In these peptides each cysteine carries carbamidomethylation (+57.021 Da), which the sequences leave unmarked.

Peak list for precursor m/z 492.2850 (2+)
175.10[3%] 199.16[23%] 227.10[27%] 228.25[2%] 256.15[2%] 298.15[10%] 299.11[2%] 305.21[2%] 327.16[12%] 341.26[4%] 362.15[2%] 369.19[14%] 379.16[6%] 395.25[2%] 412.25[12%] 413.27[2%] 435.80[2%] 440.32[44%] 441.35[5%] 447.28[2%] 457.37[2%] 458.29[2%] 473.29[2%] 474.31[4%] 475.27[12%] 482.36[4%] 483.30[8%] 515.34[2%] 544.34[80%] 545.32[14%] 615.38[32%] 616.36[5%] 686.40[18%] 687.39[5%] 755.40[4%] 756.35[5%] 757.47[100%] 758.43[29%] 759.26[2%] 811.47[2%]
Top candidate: IIAAAPSAGGR
Estimated probability: 0.99
Not ruled out: none
Modifications: none
Formula: C42H74N14O13
Precursor error: -0.5 ppm
Share of listed intensity explained: 86%
Bond coverage: 5 of 10
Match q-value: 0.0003
Stretches of unproven order: P6-G10
Labelled peaks:
175.10[3%][y1] 199.16[23%][a2] 227.10[27%][b2] 228.25[2%][?] 256.15[2%][?] 298.15[10%][b3] 299.11[2%][?] 305.21[2%][?] 327.16[12%][?] 341.26[4%][a4] 362.15[2%][?] 369.19[14%][b4] 379.16[6%][y9++] 395.25[2%][?] 412.25[12%][a5] 413.27[2%][?] 435.80[2%][?] 440.32[44%][b5] 441.35[5%][b5 M+1] 447.28[2%][?] 457.37[2%][?] 458.29[2%][?] 473.29[2%][?] 474.31[4%][?] 475.27[12%][?] 482.36[4%][?] 483.30[8%][precursor-H2O++] 515.34[2%][?] 544.34[80%][y6] 545.32[14%][y6 M+1] 615.38[32%][y7] 616.36[5%][y7 M+1] 686.40[18%][y8] 687.39[5%][y8 M+1] 755.40[4%][?] 756.35[5%][?] 757.47[100%][y9] 758.43[29%][y9 M+1] 759.26[2%][?] 811.47[2%][?]

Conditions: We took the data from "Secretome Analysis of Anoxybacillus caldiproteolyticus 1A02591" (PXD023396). Origin (species): Thermaerobacillus caldiproteolyticus. Sample conditions: strain: 1A02591; material: culture supernatant (secretome); medium: casein medium (0.3% casein, 0.2% yeast extract, artificial seawater, pH 7.5); time: 12 h growth at 55°C; extract: TCA/acetone precipitated proteins, trypsin digest; genome: JAEILW000000000. The peptides result from digestion with trypsin. How were the spectra acquired? On LTQ Orbitrap Elite, using CID. MS2 resolution: low (0.5 m/z tolerance).